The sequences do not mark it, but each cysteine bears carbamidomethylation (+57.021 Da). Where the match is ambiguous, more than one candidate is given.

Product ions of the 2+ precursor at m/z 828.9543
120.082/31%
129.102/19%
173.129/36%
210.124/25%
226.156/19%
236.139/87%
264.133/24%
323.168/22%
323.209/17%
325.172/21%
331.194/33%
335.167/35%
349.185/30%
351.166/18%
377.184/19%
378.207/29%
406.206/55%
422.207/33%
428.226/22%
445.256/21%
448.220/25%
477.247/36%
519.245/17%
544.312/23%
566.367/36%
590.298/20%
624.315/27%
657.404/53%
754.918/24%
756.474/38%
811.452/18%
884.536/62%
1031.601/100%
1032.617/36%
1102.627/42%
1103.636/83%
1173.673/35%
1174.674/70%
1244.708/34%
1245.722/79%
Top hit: (+42.01)-ATTPAAAFQVLVNGVR (99%)
PTMs: acetylation on the N-terminus; Formula: C74H121N21O22; Protein's organism: Oryctolagus cuniculus; Precursor neutral mass: 1655.894 Da; Residues the ladder does not order: A1-P4, N13-R16
Fragment annotation:
immonium F	120.082
y4-NH3	428.226
y4	445.256
y5	544.312
y6	657.404
y7	756.474
y8	884.536
y9	1031.601
y10	1102.627
y11	1173.673
y12	1244.708

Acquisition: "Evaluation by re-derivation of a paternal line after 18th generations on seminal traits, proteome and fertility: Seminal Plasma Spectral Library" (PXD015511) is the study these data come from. Sampled organism(s): Oryctolagus cuniculus. Recorded for this sample: strain: paternal line R; material: seminal plasma; extract: 1D SDS-PAGE gel slices, in-gel trypsin digest. Peptides were produced with trypsin as the protease. Instrument: TripleTOF 5600.